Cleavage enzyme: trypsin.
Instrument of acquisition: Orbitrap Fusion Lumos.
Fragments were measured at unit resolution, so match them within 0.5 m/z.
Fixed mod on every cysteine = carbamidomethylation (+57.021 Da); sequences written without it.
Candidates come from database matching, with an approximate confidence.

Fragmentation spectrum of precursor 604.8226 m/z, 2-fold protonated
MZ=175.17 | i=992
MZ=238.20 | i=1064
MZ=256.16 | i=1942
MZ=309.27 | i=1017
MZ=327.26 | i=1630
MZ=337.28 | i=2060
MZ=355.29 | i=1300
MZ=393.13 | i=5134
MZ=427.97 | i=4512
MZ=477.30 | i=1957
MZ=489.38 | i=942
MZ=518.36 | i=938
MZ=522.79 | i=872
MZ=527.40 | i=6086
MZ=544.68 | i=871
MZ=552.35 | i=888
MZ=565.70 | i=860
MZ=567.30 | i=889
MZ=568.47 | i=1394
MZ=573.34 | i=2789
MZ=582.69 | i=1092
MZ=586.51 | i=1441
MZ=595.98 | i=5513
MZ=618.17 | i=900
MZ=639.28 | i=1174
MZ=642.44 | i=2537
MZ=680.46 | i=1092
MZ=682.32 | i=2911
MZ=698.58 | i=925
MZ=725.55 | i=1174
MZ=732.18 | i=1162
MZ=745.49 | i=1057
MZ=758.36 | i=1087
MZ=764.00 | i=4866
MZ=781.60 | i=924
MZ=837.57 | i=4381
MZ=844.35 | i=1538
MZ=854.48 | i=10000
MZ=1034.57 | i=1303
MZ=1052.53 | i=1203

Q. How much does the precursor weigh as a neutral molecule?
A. The neutral mass is 1207.631 Da, from (m/z − 1.00728) × 2.

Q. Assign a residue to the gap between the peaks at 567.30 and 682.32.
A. It works out to 115.02, which fits aspartate (D) (residue mass 115.03).

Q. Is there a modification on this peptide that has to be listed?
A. No, there is none to report.

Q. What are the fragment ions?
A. 175.17 (y1 +R), 527.40 (y4 +VPR), 642.44 (y5 +D), 854.48 (y7 +PD), 427.97 (y7^2+), 477.30 (y8^2+ +V), 256.16 (b3 +GPT), 355.29 (b4 +V), 567.30 (b6 +PD), 682.32 (b7 +D), 1034.57 (b10 +VPR), 238.20 (b3-H2O), 337.28 (b4-H2O), 327.26 (a4), 595.98 (parent-H2O^2+)

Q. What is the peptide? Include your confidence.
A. GPTVPDDVPRR (99%)

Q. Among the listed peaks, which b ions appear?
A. b3, b4, b6, b7 and b10.

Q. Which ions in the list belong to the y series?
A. y1, y4, y5, y7 and y8.

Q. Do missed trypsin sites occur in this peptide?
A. Count: 1. Location: after R10.

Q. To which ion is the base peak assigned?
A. m/z 854.48 = y7; the last 7 residues (PDDVPRR), charge 1+.